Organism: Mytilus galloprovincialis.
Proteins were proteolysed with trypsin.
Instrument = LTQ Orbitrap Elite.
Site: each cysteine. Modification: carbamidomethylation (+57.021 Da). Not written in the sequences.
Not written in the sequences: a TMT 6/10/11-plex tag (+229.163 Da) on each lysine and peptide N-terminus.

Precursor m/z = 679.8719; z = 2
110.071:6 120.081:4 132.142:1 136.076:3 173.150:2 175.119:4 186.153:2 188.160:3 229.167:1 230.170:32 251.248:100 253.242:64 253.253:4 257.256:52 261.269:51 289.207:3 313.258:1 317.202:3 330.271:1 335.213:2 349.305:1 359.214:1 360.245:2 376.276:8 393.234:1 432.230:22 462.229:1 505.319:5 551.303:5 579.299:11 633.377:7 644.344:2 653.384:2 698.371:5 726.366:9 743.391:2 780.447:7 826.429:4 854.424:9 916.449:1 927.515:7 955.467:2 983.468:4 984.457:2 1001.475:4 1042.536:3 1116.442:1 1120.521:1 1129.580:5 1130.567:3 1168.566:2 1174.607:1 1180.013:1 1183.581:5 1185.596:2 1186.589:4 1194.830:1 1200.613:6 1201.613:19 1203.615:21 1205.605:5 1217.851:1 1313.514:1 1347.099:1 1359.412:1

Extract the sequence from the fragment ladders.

For the precursor at m/z 679.8719 in charge state 2+, the neutral mass is 1357.729 Da.

y-ion ladder, read starting at the C-terminus, from H2O plus a proton (19.018):
y1 376.276: +357.258 = K(+229.16)
y2 505.319: +129.043 = E
y3 633.377: +128.058 = Q
y4 780.447: +147.070 = F
y5 927.515: +147.068 = F
y6 1042.536: +115.021 = D
Subtract the last y ion from the whole peptide (MH+): 316.20 = S with the terminal +229.16

b ladder from the N-terminus, baseline proton = 1.007:
b1 317.202: +316.195 = S with the terminal +229.16
b2 432.230: +115.028 = D
b3 579.299: +147.069 = F
b4 726.366: +147.067 = F
b5 854.424: +128.058 = Q
b6 983.468: +129.044 = E
Spacing between the final b ion and MH+ minus water: 357.26 = K(+229.16)

Answer: the peptide is SDFFQEK, with calculated mass 1357.728 Da.

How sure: high
Matched peaks: [(120.081, "immonium F"), (230.170, "cleaved tag"), (289.207, "a1"), (317.202, "b1"), (376.276, "y1"), (432.230, "b2"), (505.319, "y2"), (551.303, "a3"), (579.299, "b3"), (633.377, "y3"), (698.371, "a4"), (726.366, "b4"), (780.447, "y4"), (826.429, "a5"), (854.424, "b5"), (927.515, "y5"), (955.467, "a6"), (983.468, "b6"), (1042.536, "y6")]